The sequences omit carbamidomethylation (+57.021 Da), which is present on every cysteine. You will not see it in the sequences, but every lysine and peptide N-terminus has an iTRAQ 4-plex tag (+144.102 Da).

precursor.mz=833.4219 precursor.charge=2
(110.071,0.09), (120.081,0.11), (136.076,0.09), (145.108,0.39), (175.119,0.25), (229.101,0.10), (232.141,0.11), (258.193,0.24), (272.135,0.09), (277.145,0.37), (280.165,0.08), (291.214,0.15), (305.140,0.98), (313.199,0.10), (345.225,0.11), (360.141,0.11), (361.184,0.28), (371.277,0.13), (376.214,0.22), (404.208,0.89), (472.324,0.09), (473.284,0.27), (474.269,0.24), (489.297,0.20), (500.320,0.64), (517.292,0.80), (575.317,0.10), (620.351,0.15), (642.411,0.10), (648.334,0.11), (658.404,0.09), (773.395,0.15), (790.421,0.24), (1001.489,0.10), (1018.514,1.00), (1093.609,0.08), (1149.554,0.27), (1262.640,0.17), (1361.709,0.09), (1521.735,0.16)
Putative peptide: CVLMPMPSLGFNR
Conf.: firm, 99%
Other possibilities: n/a
PTMs: only the fixed ones
Elemental formula: C70[13C]3H120N19[15N]O18S3
Error: -1.8 ppm
Intensity explained: 67%
Organism: Mus musculus
Precursor neutral mass: 1664.829 Da
Order not shown by the fragments: P5-M6, P7-N12
Interpreted peaks:
120.081: imm F
145.108: cleaved tag
175.119: y1
229.101: int. MP
272.135: y2-NH3
277.145: a1
305.140: b1
360.141: int. MPM
376.214: a2
404.208: b2
489.297: a3
517.292: b3
648.334: b4
773.395: y7-NH3
790.421: y7
1001.489: y9-NH3
1018.514: y9
1149.554: y10
1262.640: y11
1361.709: y12

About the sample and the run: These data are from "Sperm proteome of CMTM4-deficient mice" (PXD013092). Organism: Mus musculus. Experimental condition: material: sperm; itraq mix: Cmtm4 knockout and wild type. Peptides were produced with trypsin as the protease. Data acquired on Q Exactive.